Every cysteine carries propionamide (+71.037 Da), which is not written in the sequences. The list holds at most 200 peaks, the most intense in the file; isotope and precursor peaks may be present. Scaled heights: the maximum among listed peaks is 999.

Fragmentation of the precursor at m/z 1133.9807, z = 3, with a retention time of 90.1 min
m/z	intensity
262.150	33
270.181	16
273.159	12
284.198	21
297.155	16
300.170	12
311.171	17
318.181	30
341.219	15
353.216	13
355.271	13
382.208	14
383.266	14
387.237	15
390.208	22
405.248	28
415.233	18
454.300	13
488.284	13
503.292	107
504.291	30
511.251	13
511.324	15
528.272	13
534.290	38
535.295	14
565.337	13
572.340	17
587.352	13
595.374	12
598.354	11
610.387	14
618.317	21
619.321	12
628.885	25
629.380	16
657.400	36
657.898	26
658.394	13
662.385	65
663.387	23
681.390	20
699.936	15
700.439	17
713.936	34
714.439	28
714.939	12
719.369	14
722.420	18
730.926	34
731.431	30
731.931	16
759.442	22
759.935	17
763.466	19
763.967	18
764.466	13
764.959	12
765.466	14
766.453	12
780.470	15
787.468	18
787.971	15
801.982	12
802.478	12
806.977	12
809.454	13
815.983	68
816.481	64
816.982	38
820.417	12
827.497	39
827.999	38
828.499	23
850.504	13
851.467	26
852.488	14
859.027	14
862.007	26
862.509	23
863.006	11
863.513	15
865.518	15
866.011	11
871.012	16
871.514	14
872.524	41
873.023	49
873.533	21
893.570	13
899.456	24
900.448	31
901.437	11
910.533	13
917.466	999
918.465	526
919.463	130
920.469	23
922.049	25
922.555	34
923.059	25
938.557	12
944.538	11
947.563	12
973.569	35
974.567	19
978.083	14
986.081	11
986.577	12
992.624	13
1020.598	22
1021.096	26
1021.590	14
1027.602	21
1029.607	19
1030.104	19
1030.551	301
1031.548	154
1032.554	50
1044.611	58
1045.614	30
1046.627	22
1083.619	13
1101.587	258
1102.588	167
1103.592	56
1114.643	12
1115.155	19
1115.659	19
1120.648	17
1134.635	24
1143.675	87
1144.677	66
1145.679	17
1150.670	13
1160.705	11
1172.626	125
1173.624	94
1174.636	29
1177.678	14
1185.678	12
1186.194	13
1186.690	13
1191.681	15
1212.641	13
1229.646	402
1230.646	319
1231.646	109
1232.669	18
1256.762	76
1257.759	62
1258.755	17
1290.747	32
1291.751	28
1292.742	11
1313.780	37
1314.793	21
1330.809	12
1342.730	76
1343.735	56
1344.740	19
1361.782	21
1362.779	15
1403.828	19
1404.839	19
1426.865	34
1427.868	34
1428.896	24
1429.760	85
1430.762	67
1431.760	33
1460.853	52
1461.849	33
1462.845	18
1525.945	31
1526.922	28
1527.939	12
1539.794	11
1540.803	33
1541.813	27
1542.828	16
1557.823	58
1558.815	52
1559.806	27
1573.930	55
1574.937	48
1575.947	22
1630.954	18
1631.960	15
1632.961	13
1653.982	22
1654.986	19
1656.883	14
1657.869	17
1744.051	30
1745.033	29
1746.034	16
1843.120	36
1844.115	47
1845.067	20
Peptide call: GIFPPPLEKPTLAVIGLVQSLGAAIPTTDLQSR (confident, 99%)
Monoisotopic mass: 3398.9177 Da
Intensity explained: 74%
Cleavages seen: 24 of 32
Source protein: Flavin-containing monooxygenase 3 (FMO3, Q8HYJ9)
Location: 355-387
Taxon: Bos taurus
Observed mass: 3398.920 Da
Order not fixed by the main ion series: G1-F3, P5-L7, K9-L12, S32-R33
Identified fragments: y2 (262.150); int(VIG) (270.181); int(LAV) (284.198); b3-H2O (300.170); b3 (318.181); int(LVQ) (341.219); int(AAIP) (353.216); int(VIGL) (383.266); a4 (387.237); y3 (390.208); int(PPPL) (405.248); b4 (415.233); y4 (503.292); y4 M+1 (504.291); int(PPPLE) (534.290); int(PPPLE) M+1 (535.295); int(PPLEK) (565.337); y5 (618.317); y5 M+1 (619.321); int(PPPLEK) (662.385); int(PPPLEK) M+1 (663.387); b13 2+ (681.390); y6 (719.369); b7 (722.420); b14 2+ (730.926); b14 2+ M+1 (731.431); b14 2+ M+2 (731.931); b15 2+ (787.468); b15 2+ M+1 (787.971); b16-H2O 2+ (806.977); b16 2+ (815.983); b16 2+ M+1 (816.481); b16 2+ M+2 (816.982); y7 (820.417); b8 (851.467); b17 2+ (872.524); b17 2+ M+1 (873.023); y8-H2O (899.456); y8-NH3 (900.448); y8 (917.466); y8 M+1 (918.465); y8 M+2 (919.463); y8 M+3 (920.469); b18 2+ (922.049); b18 2+ M+1 (922.555); b18 2+ M+2 (923.059); b19 2+ (986.081); b19 2+ M+1 (986.577); b20-H2O 2+ (1020.598); b20-H2O 2+ M+1 (1021.096); b20-H2O 2+ M+2 (1021.590); b20 2+ (1029.607); b20 2+ M+1 (1030.104); y9 (1030.551); y9 M+1 (1031.548); y9 M+2 (1032.554); y10 (1101.587); y10 M+1 (1102.588); y10 M+2 (1103.592); b22 2+ (1114.643); y11 (1172.626); y11 M+1 (1173.624); y11 M+2 (1174.636); b24 2+ (1185.678); y12 (1229.646); y12 M+1 (1230.646); y12 M+2 (1231.646); b12 (1290.747); b12 M+1 (1291.751); y13 (1342.730); y13 M+1 (1343.735); y13 M+2 (1344.740); b13 (1361.782); b13 M+1 (1362.779); y14 (1429.760); y14 M+1 (1430.762); y14 M+2 (1431.760); b14 (1460.853); b14 M+1 (1461.849); b14 M+2 (1462.845); y15-H2O (1539.794); y15-NH3 (1540.803); y15-NH3 M+1 (1541.813); y15-NH3 M+2 (1542.828); y15 (1557.823); y15 M+1 (1558.815); y15 M+2 (1559.806); b15 (1573.930); b15 M+1 (1574.937); b15 M+2 (1575.947); b16 (1630.954); b16 M+1 (1631.960); b16 M+2 (1632.961); y16 (1656.883); b17 (1744.051); b18 (1843.120); b18 M+1 (1844.115)

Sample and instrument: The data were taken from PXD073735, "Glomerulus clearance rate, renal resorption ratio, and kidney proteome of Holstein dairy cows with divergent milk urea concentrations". The sample originates from Bos taurus. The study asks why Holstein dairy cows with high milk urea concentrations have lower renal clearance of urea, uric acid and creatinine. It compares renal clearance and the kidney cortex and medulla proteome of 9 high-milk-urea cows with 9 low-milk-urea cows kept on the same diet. Recorded for this sample: strain: German Holstein; material: kidney cortex and medulla; medium: total mixed ration, 15% crude protein. Proteolysis: trypsin. Measured on Q Exactive HF.